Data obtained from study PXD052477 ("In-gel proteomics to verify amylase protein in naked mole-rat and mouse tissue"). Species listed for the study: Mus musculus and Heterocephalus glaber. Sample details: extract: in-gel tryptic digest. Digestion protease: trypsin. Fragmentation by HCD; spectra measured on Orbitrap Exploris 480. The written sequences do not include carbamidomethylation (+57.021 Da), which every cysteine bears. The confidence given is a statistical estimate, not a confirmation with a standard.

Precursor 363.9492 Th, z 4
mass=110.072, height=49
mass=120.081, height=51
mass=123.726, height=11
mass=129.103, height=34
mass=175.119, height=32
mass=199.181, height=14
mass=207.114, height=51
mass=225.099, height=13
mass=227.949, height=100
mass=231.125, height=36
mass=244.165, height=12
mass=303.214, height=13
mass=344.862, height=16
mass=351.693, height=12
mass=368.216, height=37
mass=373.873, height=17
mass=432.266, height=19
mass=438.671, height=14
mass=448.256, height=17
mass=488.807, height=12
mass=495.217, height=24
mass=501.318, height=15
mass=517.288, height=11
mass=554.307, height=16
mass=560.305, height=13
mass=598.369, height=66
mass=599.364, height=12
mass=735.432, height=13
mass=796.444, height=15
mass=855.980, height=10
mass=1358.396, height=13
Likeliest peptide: SFVSHVIENHKR
Reliability: 98%
Alternatives: nothing close
Modified residues: none | Formula: C64H101N21O18 | Monoisotopic mass: 1451.7633 Da | Precursor mass error: +3.0 ppm | Explained intensity: 35% | Bonds covered: 6 of 11 | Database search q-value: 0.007 | Residues the ladder does not order: S1-V3, I7-H10
Fragment assignments: immonium H at 110.072, immonium F at 120.081, y1 at 175.119, a2 at 207.114, y2 at 303.214, y8+++ at 344.862, y9+++ at 373.873, y7++ at 448.256, y9++ at 560.305, y6 at 796.444